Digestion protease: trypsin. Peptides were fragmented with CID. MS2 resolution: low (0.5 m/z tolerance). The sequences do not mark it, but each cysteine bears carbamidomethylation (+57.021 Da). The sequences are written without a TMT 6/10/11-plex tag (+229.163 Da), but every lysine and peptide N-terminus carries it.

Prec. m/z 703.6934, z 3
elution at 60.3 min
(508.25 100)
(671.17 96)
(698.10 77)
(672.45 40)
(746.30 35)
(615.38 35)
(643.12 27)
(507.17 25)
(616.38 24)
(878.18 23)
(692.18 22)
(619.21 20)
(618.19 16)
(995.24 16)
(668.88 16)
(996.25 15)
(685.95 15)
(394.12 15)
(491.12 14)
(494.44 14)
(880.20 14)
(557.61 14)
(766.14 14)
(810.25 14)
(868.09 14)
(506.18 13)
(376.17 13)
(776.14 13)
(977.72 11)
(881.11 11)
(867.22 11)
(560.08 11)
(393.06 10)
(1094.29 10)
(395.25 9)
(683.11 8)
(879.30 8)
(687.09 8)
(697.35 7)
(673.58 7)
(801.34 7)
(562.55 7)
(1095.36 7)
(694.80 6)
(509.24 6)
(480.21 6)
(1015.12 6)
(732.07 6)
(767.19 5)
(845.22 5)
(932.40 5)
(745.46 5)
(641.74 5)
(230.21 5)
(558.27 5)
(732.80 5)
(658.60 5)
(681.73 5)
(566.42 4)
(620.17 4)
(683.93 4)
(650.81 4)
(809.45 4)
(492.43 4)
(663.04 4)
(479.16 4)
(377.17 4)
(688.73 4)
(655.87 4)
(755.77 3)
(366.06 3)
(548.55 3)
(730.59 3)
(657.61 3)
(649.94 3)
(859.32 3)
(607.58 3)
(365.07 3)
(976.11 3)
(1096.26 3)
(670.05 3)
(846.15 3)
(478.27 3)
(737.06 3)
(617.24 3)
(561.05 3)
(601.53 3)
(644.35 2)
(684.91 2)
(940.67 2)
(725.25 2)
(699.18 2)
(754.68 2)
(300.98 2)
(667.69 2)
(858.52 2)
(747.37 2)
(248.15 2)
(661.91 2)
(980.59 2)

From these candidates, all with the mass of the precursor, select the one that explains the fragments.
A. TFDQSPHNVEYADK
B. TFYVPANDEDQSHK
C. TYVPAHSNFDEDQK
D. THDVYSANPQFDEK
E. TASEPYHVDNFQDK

E. Looking at matched b and y ions, we get 8 for A, 8 for B, 8 for C, 8 for D and 20 for E.

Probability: 0.99
Ion assignments: y1 at 376.17; y2 at 491.12; y3 at 619.21; y4 at 766.14; y5 at 880.20; y6 at 995.24; y7 at 1094.29; y10++ at 746.30; b4 at 618.19; b6 at 878.18; b7++ at 508.25; b8++ at 557.61; b9++ at 615.38; b10++ at 672.45; b13++ at 867.22; y1 M+1 at 377.17; y3 M+1 at 620.17; y4 M+1 at 767.19; b6 M+1 at 879.30; y7 M+1 at 1095.36